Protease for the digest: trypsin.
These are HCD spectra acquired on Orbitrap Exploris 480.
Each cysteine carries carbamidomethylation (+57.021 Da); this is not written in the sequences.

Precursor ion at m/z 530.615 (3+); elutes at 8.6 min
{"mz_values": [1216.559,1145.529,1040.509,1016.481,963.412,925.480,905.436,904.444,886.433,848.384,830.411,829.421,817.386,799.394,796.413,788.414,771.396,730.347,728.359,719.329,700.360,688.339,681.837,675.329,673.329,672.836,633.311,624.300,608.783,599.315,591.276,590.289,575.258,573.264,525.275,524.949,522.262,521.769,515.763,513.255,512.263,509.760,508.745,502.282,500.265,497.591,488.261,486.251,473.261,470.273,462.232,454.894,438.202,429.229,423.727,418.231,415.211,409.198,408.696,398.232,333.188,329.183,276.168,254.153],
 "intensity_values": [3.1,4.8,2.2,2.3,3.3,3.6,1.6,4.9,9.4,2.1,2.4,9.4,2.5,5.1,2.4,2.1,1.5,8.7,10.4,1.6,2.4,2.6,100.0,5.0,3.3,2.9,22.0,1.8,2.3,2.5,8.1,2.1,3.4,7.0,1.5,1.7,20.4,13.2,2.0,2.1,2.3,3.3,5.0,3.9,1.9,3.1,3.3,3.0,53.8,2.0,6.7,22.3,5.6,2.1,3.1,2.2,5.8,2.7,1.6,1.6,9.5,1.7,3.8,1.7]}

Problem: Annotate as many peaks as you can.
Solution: y3-H2O at 329.18; b6 2+ at 333.19; y4 at 418.23; PPQD internal at 438.20; y12 3+ at 454.89; y13 3+ at 497.59; PPQDH internal at 575.26; y11-H2O 2+ at 624.30; y11 2+ at 633.31; y12-H2O 2+ at 672.84; y12-NH3 2+ at 673.33; y6 at 675.33; y12 2+ at 681.84; PPQDHI internal at 688.34; y7-NH3 at 771.40; y7 at 788.41; y8 at 925.48; y9 at 1040.51

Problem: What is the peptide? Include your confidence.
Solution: VKPPQDHIEQAEAK
Confidence in the match: 0.99
Next best: none